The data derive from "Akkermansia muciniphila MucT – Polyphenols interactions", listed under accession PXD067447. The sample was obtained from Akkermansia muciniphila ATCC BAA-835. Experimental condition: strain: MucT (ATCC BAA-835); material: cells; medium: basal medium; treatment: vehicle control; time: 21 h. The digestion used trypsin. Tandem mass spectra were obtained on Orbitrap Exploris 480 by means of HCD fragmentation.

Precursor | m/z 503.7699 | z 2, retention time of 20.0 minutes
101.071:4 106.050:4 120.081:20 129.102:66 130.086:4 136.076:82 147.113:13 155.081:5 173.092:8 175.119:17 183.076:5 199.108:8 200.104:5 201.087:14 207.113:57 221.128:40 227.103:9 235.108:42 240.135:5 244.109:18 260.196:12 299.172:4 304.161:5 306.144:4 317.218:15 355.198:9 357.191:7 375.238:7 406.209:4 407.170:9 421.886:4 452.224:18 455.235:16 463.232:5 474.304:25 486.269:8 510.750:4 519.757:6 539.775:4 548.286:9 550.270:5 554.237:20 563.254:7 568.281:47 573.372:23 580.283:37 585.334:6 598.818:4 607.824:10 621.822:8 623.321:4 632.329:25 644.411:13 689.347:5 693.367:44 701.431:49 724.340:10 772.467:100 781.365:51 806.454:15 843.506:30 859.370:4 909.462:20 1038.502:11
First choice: EAILQNYR
Match confidence: 0.99
Formula: C44H71N13O14
Calculated monoisotopic mass: 1005.5243 Da
Error: +0.9 ppm
Bond coverage: 5 of 7
Organism: Akkermansia muciniphila
Neutral mass: 1005.525 Da
Order not shown by the fragments: E1-A2, N6-Y7
Fragment ions:
101.071 4 Imm-Q
106.050 4 unknown
120.081 20 unknown
129.102 66 unknown
130.086 4 unknown
136.076 82 Imm-Y
147.113 13 unknown
155.081 5 unknown
173.092 8 a2
175.119 17 y1
183.076 5 b2-H2O
199.108 8 unknown
200.104 5 unknown
201.087 14 b2
207.113 57 unknown
221.128 40 unknown
227.103 9 unknown
235.108 42 unknown
240.135 5 unknown
244.109 18 unknown
260.196 12 unknown
299.172 4 unknown
304.161 5 unknown
306.144 4 unknown
317.218 15 unknown
355.198 9 unknown
357.191 7 unknown
375.238 7 unknown
406.209 4 unknown
407.170 9 unknown
421.886 4 unknown
452.224 18 y3
455.235 16 unknown
463.232 5 unknown
474.304 25 unknown
486.269 8 unknown
510.750 4 unknown
519.757 6 unknown
539.775 4 unknown
548.286 9 unknown
550.270 5 unknown
554.237 20 unknown
563.254 7 y4-NH3
568.281 47 unknown
573.372 23 unknown
580.283 37 y4
585.334 6 unknown
598.818 4 unknown
607.824 10 unknown
621.822 8 unknown
623.321 4 unknown
632.329 25 unknown
644.411 13 unknown
689.347 5 unknown
693.367 44 y5
701.431 49 unknown
724.340 10 unknown
772.467 100 unknown
781.365 51 unknown
806.454 15 y6
843.506 30 unknown
859.370 4 unknown
909.462 20 unknown
1038.502 11 unknown
Likely co-fragmented peptide: TFKPEKGGLFCER/3 at m/z 504.59, with 304.161 -> y2, 407.170 -> y3, 554.237 -> y4, 724.340 -> y6, 781.365 -> y7, 909.462 -> y8, 1038.502 -> y9